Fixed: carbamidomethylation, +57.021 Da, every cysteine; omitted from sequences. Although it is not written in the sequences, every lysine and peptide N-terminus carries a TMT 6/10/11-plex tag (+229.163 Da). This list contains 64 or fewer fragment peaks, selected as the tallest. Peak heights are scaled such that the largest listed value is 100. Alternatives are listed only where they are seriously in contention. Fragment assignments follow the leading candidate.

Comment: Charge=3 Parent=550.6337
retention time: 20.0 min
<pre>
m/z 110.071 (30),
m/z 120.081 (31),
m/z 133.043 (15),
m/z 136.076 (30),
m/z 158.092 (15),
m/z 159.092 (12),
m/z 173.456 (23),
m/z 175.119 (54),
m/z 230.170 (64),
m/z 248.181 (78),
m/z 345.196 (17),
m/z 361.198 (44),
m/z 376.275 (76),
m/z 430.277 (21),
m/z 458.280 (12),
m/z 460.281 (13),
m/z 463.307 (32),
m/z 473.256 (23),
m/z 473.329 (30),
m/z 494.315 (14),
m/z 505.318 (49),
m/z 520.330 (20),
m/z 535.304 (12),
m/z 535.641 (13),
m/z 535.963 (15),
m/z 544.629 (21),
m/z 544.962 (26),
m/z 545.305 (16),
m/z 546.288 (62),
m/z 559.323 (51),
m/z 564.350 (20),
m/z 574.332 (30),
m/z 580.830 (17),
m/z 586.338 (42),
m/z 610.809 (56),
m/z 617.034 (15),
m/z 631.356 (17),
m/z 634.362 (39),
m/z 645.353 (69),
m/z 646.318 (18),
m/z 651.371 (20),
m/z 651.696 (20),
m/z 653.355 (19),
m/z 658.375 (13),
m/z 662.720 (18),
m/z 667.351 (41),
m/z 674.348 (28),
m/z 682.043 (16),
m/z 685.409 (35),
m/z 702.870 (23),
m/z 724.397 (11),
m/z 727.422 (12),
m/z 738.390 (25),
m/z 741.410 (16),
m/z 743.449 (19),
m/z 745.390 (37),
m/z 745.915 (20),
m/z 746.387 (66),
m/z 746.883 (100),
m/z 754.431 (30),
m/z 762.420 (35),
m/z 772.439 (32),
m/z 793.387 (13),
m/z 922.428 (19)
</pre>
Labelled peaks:
175.119	y_1 +R
430.277	y_4 +LAA
559.323	y_5 +E
674.348	y_6 +D
745.390	y_7 +A
546.288	b_8^2+
610.809	b_9^2+ +E
667.351	b_10^2+ +L
702.870	b_11^2+ +A
738.390	b_12^2+ +A
158.092	y_1-NH3
741.410	b_5-NH3
544.629	precursor-H2O^3+
544.962	precursor-NH3^3+
120.081	immonium F
230.170	intact tag
Proposed peptides:
- SRPTSFADELAAR, 0.98
Mods: only the fixed ones
Theoretical neutral mass: 1648.8736 Da
Precursor error: +3.4 ppm
Explained intensity: 30%
Bonds covered: 7 of 12

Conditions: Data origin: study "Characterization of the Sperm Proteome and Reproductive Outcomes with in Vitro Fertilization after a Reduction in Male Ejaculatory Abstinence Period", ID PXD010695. The biological material was derived from Homo sapiens. Recorded for this sample: material: sperm from semen; clinical group: normal. The protease here was trypsin. Which instrument and fragmentation? Orbitrap Fusion and HCD.